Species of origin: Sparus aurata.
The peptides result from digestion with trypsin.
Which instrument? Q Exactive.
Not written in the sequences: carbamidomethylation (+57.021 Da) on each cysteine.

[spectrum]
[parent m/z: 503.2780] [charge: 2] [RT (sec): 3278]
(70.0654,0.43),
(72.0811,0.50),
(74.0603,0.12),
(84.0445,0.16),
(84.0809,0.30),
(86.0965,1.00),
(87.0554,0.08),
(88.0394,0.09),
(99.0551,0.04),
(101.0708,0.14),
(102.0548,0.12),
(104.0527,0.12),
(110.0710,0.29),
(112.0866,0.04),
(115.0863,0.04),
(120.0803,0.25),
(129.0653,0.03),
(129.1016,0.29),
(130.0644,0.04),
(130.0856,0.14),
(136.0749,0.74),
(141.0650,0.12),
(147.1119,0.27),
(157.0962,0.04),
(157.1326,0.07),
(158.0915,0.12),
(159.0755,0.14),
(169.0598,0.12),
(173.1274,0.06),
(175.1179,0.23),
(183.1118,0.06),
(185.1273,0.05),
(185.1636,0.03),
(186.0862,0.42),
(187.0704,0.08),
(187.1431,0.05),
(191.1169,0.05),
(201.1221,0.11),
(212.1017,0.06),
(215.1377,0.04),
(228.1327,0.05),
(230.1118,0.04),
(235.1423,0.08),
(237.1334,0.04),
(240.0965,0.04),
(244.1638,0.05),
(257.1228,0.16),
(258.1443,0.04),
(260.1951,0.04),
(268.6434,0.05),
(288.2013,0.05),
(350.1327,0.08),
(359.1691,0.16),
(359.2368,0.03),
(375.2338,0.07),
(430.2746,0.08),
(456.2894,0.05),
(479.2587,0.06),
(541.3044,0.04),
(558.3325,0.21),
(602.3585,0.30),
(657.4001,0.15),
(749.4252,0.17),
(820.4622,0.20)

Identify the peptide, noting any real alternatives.
ANAFVQSLR, probability 0.99

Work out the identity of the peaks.
72.0811 (immonium V) | 84.0445 (immonium Q-NH3) | 86.0965 (immonium L/I) | 87.0554 (immonium N) | 101.0708 (immonium Q) | 112.0866 (immonium R-NH3) | 120.0803 (immonium F) | 158.0915 (a2) | 169.0598 (b2-NH3) | 175.1179 (y1) | 186.0862 (b2) | 240.0965 (b3-NH3) | 257.1228 (b3) | 288.2013 (y2) | 375.2338 (y3) | 602.3585 (y5) | 749.4252 (y6) | 820.4622 (y7)

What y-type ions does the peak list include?
y1, y2, y3, y5, y6 and y7.

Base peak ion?
The peak at m/z 86.0965 is the ion immonium L/I, which here means the immonium ion of leucine or isoleucine.

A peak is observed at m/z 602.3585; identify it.
Peak m/z 602.3585 -> y5: the last 5 residues (VQSLR), charge 1+.

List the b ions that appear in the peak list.
b2 and b3.